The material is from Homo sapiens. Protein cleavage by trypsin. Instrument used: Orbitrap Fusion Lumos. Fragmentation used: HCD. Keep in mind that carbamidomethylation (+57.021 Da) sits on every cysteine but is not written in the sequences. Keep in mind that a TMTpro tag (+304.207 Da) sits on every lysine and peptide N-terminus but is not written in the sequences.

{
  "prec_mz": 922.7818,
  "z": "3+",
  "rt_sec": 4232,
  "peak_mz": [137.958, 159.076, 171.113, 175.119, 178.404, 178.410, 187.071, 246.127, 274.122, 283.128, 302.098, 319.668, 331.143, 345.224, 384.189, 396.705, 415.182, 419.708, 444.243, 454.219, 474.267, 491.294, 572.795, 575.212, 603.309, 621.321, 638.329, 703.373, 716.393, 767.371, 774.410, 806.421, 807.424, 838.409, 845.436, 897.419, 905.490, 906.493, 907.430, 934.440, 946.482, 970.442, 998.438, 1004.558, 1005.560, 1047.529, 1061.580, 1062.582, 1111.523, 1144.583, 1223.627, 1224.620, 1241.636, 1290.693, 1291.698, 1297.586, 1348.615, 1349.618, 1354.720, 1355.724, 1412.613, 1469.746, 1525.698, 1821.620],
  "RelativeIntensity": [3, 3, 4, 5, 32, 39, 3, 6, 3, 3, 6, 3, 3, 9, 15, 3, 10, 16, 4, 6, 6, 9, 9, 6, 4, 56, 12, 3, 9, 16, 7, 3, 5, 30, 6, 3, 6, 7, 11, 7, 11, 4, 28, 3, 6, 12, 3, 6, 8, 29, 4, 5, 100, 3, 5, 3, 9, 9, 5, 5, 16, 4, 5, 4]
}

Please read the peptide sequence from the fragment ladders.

The precursor sits at m/z 922.7818 with charge 3+, so the neutral mass is 2765.324 Da.

In the y series, reading runs from the C-terminus and begins at water plus a proton (19.018):
y1 175.119: +156.101 = R
y3 345.224: +170.105 = a mass that would fit A + V, or G + L/I
y4 474.267: +129.043 = E
y5 603.309: +129.042 = E
y6 716.393: +113.084 = L/I
y7 845.436: +129.043 = E
y8 946.482: +101.046 = T
y9 1047.529: +101.047 = T
y10 1144.583: +97.054 = P
y11 1241.636: +97.053 = P
y12 1354.720: +113.084 = L/I
y13 1469.746: +115.026 = D
The gap from the last y ion to the whole peptide (MH+) is 1296.58, which corresponds to unidentified residues

b series, reading in from the N-terminus, initial value a proton (1.007):
b1 491.294: +490.287 = W with the terminal +304.21
b2 638.329: +147.035 = M(+15.99)
b3 767.371: +129.042 = E
b4 838.409: +71.038 = A
b5 998.438: +160.029 = C(+57.02)
b6 1111.523: +113.085 = L/I
b 1297.586: +186.063 = a mass that would fit W, or A + D, or E + G
b 1412.613: +115.027 = D
b 1525.698: +113.085 = L/I

These singly charged ions give only part of the sequence: WM(ox)EACL[186.063 Da]DLPPTTELEE[170.105 Da]R. Leu and Ile weigh the same, so both are written L.

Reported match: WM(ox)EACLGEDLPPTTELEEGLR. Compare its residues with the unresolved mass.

- GE: calculated 186.064, observed 186.063
- GL: calculated 170.106, observed 170.105
The peptide's calculated mass is 2765.321 Da.

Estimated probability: 0.99
Fragment assignments:
internal GE-CO	159.076
internal LG	171.113
y1	175.119
internal GE	187.071
internal CL-CO	246.127
internal CL	274.122
internal GED	302.098
internal CLG	331.143
y3	345.224
internal LGED	415.182
y4	474.267
b1	491.294
y10 2+	572.795
y5	603.309
y11 2+	621.321
b2	638.329
b3-CH4SO	703.373
y6	716.393
b3	767.371
b4-CH4SO	774.410
b4	838.409
y7	845.436
b5-CH4SO	934.440
y8	946.482
a5	970.442
b5	998.438
y9	1047.529
b6	1111.523
y10	1144.583
y11-H2O	1223.627
y11-NH3	1224.620
y11	1241.636
b8	1297.586
b9-CH4SO	1348.615
b9-CH4SO isotope	1349.618
y12	1354.720
y12 isotope	1355.724
b9	1412.613
y13	1469.746
b10	1525.698